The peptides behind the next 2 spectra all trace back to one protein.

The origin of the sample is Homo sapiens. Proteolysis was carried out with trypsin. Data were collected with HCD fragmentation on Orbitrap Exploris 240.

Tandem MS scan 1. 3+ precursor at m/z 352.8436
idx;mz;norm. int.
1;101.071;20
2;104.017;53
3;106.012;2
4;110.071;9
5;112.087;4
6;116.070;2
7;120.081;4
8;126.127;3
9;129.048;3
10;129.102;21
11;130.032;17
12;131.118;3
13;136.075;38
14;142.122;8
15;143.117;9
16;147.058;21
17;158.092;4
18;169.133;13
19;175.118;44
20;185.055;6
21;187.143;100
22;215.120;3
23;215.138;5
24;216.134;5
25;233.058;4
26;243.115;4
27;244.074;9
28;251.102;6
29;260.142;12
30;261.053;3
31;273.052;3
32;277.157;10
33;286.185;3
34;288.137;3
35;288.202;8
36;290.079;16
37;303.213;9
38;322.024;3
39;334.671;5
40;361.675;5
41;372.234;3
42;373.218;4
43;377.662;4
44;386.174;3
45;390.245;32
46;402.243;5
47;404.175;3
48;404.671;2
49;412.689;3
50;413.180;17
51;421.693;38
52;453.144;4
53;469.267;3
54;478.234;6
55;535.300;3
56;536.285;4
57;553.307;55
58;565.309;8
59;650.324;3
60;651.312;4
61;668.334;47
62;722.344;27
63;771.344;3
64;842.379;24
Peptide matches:
1. TLC[Propionamide]DYSKR (90%)
Fragment assignments: 175.12 y1 +R; 303.21 y2 +K; 390.25 y3 +S; 553.31 y4 +Y; 277.16 y4(2+); 668.33 y5 +D; 334.67 y5(2+); 842.38 y6 +C[Propionamide]; 421.69 y6(2+); 478.23 y7(2+) +L; 215.14 b2 +TL; 158.09 y1-NH3; 286.19 y2-NH3; 372.23 y3-H2O; 373.22 y3-NH3; 535.30 y4-H2O; 536.29 y4-NH3; 650.32 y5-H2O; 651.31 y5-NH3; 412.69 y6-H2O(2+); 413.18 y6-NH3(2+); 187.14 a2; 216.13 SK internal; 251.10 YS internal; 260.14 LC[Propionamide]-CO internal; 288.14 LC[Propionamide] internal; 290.08 C[Propionamide]D internal; 453.14 C[Propionamide]DY internal; 112.09 imm. R-NH3; 136.08 imm. Y

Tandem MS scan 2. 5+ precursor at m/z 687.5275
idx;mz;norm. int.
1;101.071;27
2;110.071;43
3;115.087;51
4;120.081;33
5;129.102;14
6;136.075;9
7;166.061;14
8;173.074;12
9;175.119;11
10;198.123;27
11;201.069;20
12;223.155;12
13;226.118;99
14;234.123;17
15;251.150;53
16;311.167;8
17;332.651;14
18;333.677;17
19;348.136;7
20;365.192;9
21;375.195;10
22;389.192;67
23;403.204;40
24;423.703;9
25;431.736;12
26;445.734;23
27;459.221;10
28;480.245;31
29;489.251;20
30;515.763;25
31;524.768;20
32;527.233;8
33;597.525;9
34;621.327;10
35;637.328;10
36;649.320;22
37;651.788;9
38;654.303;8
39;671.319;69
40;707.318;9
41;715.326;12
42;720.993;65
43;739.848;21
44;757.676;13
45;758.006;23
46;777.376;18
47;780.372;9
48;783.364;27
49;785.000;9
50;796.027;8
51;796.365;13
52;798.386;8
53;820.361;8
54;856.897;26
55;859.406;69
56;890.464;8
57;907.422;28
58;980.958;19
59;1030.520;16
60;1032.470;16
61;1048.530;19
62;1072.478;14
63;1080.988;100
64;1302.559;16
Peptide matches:
1. LHNFHQLSAPQPCFTFSHPNRDPMIDNNR (99%)
Fragment assignments: 175.12 y1 +R; 403.20 y3 +NN; 859.41 y7; 671.32 y11(2+); 739.85 y12(2+) +H; 783.36 y13(2+) +S; 856.90 y14(2+) +F; 907.42 y15(2+) +T; 980.96 y16(2+) +F; 654.30 y16(3+); 1080.99 y18(2+) +PC; 720.99 y18(3+); 796.03 y20(3+) +PQ; 251.15 b2 +LH; 365.19 b3 +N; 649.32 b5 +FH; 777.38 b6 +Q; 389.19 b6(2+); 890.46 b7 +L; 445.73 b7(2+); 489.25 b8(2+) +S; 1048.53 b9 +A; 524.77 b9(2+); 637.33 b11(2+) +PQ; 1072.48 y18-NH3(2+); 480.25 b8-H2O(2+); 1030.52 b9-H2O; 515.76 b9-H2O(2+); 223.16 a2; 621.33 a5; 173.07 PC-CO internal; 198.12 PQ-CO internal; 201.07 PC internal; 226.12 PQ internal; 348.14 PCF internal; 527.23 NFHQ internal; 101.07 imm. Q; 110.07 imm. H; 120.08 imm. F; 796.37 y20(3+) iso1

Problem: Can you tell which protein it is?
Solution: Protein arginine N-methyltransferase 5 (PRMT5, O14744).

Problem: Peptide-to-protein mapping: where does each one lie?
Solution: TLCDYSKR (194-201), LHNFHQLSAPQPCFTFSHPNRDPMIDNNR (506-534).

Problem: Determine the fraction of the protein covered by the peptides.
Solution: 37 of the 637 residues, or 6%.